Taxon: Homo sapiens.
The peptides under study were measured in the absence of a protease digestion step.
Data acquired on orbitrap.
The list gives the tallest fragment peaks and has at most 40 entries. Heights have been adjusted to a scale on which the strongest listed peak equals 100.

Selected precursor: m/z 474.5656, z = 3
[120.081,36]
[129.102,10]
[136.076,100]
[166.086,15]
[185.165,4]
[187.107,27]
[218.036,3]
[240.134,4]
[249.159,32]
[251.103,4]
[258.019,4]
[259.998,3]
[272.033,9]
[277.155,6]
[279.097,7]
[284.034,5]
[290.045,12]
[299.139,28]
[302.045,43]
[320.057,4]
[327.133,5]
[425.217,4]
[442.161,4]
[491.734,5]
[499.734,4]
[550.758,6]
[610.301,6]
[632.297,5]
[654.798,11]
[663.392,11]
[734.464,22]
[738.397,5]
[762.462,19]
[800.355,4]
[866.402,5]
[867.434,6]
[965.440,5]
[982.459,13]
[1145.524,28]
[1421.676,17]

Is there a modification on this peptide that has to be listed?
Modifications to report: none.

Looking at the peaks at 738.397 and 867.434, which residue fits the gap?
The distance between the peaks is 129.037, which fits the residue mass of glutamate (E), 129.043.

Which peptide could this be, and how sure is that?
1) LYYDEKKMANF - 99%

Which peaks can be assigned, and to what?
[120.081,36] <immonium F>
[129.102,10] <unassigned>
[136.076,100] <immonium Y>
[166.086,15] <y(1)>
[185.165,4] <unassigned>
[187.107,27] <unassigned>
[218.036,3] <unassigned>
[240.134,4] <unassigned>
[249.159,32] <a(2)>
[251.103,4] <internal YD-CO>
[258.019,4] <unassigned>
[259.998,3] <unassigned>
[272.033,9] <unassigned>
[277.155,6] <b(2)>
[279.097,7] <internal YD>
[284.034,5] <unassigned>
[290.045,12] <unassigned>
[299.139,28] <internal YY-CO>
[302.045,43] <unassigned>
[320.057,4] <unassigned>
[327.133,5] <internal YY>
[425.217,4] <y(7)-H2O(2+)>
[442.161,4] <internal YYD>
[491.734,5] <y(8)(2+)>
[499.734,4] <unassigned>
[550.758,6] <unassigned>
[610.301,6] <y(5)>
[632.297,5] <unassigned>
[654.798,11] <y(10)(2+)>
[663.392,11] <unassigned>
[734.464,22] <unassigned>
[738.397,5] <y(6)>
[762.462,19] <unassigned>
[800.355,4] <unassigned>
[866.402,5] <unassigned>
[867.434,6] <y(7)>
[965.440,5] <y(8)-NH3>
[982.459,13] <y(8)>
[1145.524,28] <y(9)>
[1421.676,17] <prec>